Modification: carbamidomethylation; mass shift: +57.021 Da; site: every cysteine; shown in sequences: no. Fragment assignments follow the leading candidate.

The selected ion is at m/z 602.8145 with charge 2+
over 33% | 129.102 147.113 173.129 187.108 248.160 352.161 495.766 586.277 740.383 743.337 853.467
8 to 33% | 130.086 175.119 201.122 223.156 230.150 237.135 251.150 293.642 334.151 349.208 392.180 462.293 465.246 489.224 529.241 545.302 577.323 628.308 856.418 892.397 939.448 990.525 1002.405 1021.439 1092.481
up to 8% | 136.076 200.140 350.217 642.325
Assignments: 129.102 is y(1)-H2O | 130.086 is y(1)-NH3 | 136.076 is immonium Y | 147.113 is y(1) | 187.108 is a(2) | 223.156 is int HL-CO | 230.150 is y(2)-H2O | 237.135 is int VH | 248.160 is y(2) | 251.150 is int HL | 334.151 is b(3)-H2O | 349.208 is y(3) | 350.217 is int VHL | 352.161 is b(3) | 392.180 is int LYD | 462.293 is y(4) | 465.246 is b(4) | 495.766 is y(8)^2 | 529.241 is int HLYD | 545.302 is y(9)^2 | 577.323 is y(5) | 628.308 is b(5) | 740.383 is y(6) | 743.337 is b(6) | 853.467 is y(7) | 856.418 is b(7) | 990.525 is y(8)
Putative peptide: DVHLYDITTK (99%)
Modified residues: none
Precursor error: +0.7 ppm
Share of listed intensity explained: 80%
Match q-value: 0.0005
Cleavage: one end was not made by the enzyme

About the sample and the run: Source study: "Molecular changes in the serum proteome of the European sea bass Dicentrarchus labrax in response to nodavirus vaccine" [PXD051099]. Sample species: Dicentrarchus labrax. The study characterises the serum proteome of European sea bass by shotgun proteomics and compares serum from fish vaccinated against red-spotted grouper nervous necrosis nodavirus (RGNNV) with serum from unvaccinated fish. The protein sample was treated with trypsin for digestion. Note that the instrument was Orbitrap Exploris 480.